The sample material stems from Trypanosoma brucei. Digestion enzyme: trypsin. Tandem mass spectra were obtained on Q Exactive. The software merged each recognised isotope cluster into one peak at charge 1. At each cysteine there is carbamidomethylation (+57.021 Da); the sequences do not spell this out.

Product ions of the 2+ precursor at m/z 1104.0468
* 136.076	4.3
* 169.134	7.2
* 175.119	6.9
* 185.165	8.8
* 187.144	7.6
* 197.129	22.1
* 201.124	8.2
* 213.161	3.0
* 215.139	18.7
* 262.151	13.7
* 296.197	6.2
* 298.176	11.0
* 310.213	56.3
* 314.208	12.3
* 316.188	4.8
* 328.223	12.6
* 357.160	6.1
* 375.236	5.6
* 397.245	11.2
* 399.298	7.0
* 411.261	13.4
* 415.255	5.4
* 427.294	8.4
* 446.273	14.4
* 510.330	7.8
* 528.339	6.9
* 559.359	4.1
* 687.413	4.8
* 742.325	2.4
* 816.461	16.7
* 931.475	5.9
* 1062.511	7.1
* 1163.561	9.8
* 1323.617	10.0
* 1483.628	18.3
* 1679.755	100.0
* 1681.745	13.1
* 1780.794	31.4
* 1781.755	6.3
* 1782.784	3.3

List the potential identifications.
LTLVTPVCCTMDEQIAISR
Reliability: 99%

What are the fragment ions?
175.119 y1
262.151 y2
375.236 y3
446.273 y4
559.359 y5
687.413 y6
816.461 y7
931.475 y8
1062.511 y9
1163.561 y10
1323.617 y11
1483.628 y12
742.325 y12^2
1679.755 y14
1780.794 y15
215.139 b2
328.223 b3
427.294 b4
528.339 b5
197.129 b2-18
310.213 b3-18
510.330 b5-18
187.144 a2
399.298 a4
185.165 int. LV-28
201.124 int. VT
213.161 int. LV
296.197 int. TLV-18
298.176 int. VTP
314.208 int. TLV
357.160 int. PVC
397.245 int. VTPV
411.261 int. LVTP
415.255 int. TLVT

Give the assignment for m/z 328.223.
The peak at m/z 328.223 is b3: the first 3 residues (LTL), charge 1+.